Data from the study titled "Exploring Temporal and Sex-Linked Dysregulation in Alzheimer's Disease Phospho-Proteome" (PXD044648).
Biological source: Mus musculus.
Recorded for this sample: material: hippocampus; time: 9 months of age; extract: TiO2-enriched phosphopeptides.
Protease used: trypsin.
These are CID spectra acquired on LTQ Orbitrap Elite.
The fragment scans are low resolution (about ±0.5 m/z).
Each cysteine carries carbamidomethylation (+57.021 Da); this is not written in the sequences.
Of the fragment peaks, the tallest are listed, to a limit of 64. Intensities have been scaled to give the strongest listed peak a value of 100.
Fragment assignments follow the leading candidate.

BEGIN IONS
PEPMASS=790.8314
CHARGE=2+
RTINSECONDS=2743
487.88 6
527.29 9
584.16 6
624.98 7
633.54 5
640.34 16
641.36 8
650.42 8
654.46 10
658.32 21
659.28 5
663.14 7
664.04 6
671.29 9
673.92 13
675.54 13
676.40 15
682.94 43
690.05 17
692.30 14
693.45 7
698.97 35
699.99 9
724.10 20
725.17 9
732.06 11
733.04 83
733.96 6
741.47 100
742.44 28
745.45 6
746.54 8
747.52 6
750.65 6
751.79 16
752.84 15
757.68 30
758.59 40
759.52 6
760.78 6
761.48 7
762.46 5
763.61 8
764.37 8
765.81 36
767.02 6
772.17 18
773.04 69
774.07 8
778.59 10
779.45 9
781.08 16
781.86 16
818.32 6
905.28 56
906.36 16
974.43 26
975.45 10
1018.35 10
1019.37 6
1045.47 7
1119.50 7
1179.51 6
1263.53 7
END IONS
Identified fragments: 584.16: y4, 671.29: y5 +S, 818.32: y6 +M(+15.99), 905.28: y7 +S, 1018.35: y8 +I, 1119.50: y9 +T, 1263.53: y11 +GS, 682.94: y12++ +T, 676.40: b7, 658.32: b7-H2O, 745.45: b8-H2O, 1179.51: b12-H3PO4, 741.47: prec-H3PO4++, 659.28: b7-H2O M+1, 906.36: y7 M+1, 1019.37: y8 M+1
Suggested sequence: SETGSTISM(+15.99)SS(+79.97)LER (65%); or SETGSTISM(+15.99)S(+79.97)SLER (35%)
The doubt is over which residue is modified.
Observed mass: 1579.648 Da